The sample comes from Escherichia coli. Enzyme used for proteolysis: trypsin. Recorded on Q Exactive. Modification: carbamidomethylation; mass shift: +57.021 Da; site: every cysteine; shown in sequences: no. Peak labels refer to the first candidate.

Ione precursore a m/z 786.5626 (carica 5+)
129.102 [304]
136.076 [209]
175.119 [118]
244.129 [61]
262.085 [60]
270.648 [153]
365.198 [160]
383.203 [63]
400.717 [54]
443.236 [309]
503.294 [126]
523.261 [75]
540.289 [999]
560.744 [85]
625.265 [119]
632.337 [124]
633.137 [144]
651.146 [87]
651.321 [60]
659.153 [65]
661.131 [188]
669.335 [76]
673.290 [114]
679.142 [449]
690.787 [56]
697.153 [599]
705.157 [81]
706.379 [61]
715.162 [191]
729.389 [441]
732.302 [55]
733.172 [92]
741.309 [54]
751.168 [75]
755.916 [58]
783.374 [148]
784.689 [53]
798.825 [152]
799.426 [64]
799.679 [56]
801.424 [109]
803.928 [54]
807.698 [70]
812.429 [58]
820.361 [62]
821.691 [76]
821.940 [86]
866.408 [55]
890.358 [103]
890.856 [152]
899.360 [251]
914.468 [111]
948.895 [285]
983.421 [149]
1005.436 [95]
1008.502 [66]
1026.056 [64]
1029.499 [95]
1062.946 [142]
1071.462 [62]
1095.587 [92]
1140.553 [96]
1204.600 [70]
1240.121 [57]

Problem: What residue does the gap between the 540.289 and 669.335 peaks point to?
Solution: Here the gap is 129.046, a match for glutamate (E) with its residue mass of 129.043.

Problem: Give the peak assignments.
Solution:
| m/z | ion |
|---|---|
| 136.076 | imm. Y |
| 175.119 | y_1 |
| 244.129 | DK internal |
| 262.085 | M(ox)N internal |
| 270.648 | y_5^2 |
| 443.236 | y_4 |
| 523.261 | y_5-NH3 |
| 540.289 | y_5 |
| 560.744 | b_9^2 |
| 625.265 | b_10^2 |
| 651.321 | y_6-H2O |
| 669.335 | y_6 |
| 673.290 | b_6 |
| 690.787 | b_11^2 |
| 732.302 | b_12-H2O^2 |
| 741.309 | b_12^2 |
| 783.374 | y_7 |
| 784.689 | b_20^3 |
| 798.825 | b_13^2 |
| 820.361 | b_7 |
| 866.408 | y_8-CH4SO |
| 890.358 | b_15-H2O^2 |
| 890.856 | b_15-H2O^2 13C |
| 899.360 | b_15^2 |
| 948.895 | b_16^2 |
| 983.421 | b_8 |
| 1005.436 | b_17^2 |
| 1008.502 | y_18-NH3^2 |
| 1062.946 | b_18^2 |

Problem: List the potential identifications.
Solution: TREGNDFYHEMTDSNVIDKVSLVYGQM(ox)NEPPGNR
Certainty: 99%

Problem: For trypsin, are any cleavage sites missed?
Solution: Yes, 2: after R2 and K19.

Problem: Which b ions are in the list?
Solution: b6, b7, b8, b9, b10, b11, b12, b13, b15, b16, b17, b18 and b20.